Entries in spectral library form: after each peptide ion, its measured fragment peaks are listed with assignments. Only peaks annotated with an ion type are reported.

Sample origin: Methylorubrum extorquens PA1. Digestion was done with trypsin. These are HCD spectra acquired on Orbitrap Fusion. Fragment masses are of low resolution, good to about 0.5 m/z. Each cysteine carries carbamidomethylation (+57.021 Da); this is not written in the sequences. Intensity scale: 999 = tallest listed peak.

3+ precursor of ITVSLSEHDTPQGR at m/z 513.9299
175.1	67	y(1)
187.1	472	a(2)
197.2	139	b(2)-H2O
201.4	96	b(4)++
215.2	220	b(2)
232.3	45	y(2)
296.1	47	b(3)-H2O
383.3	44	b(4)-H2O
405.5	133	y(7)++
457.3	239	y(4)
470.3	63	y(8)++
558.3	204	y(5)
570.2	180	y(10)++
604.8	85	y(11)-H2O++
613.9	760	y(11)++
654.5	122	y(12)-H2O++
663.5	999	y(12)++
673.3	197	y(6)
713.9	582	y(13)++
810.5	190	y(7)
939.5	90	y(8)
1026.5	116	y(9)
Posterior probability: 99%

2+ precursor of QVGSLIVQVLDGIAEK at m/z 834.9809
130.1	110	y(1)-NH3
147.0	106	y(1)
200.1	480	a(2)
210.2	71	b(2)-H2O
211.1	97	b(2)-NH3
228.2	233	b(2)
268.1	77	b(3)-NH3
276.2	113	y(2)
285.2	130	b(3)
347.2	280	y(3)
355.2	298	b(4)-NH3
372.2	110	b(4)
467.3	160	b(5)-H2O
468.2	474	b(5)-NH3
469.2	108	b(5)-NH3 13C
485.4	96	b(5)
517.3	384	y(5)
518.4	81	y(5) 13C
580.3	123	b(6)-H2O
581.3	185	b(6)-NH3
582.4	74	b(6)-NH3 13C
598.4	78	b(6)
632.3	132	y(6)
679.4	74	b(7)-H2O
680.5	94	b(7)-NH3
697.5	74	b(7)
745.5	230	y(7)
826.1	999	precursor-H2O++
844.6	297	y(8)
954.5	73	y(9)-H2O
972.7	379	y(9)
1071.6	728	y(10)
1072.6	280	y(10) 13C
1184.7	381	y(11)
1185.6	98	y(11) 13C
1297.9	73	y(12)
1375.9	75	b(14)-H2O
1441.9	395	y(14)
Posterior probability: 99%

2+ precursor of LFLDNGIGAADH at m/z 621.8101
120.1	510	imm F
156.0	226	y(1)
233.1	999	a(2)
261.1	606	b(2)
271.2	167	y(2)
342.1	119	y(3)
413.2	89	y(4)
470.2	500	y(5)
471.1	80	y(5) 13C
583.4	207	y(6)
603.4	68	b(5)
640.3	133	y(7)
643.3	69	b(6)-NH3
754.5	262	y(8)
869.4	302	y(9)
982.5	266	y(10)
Posterior probability: 99%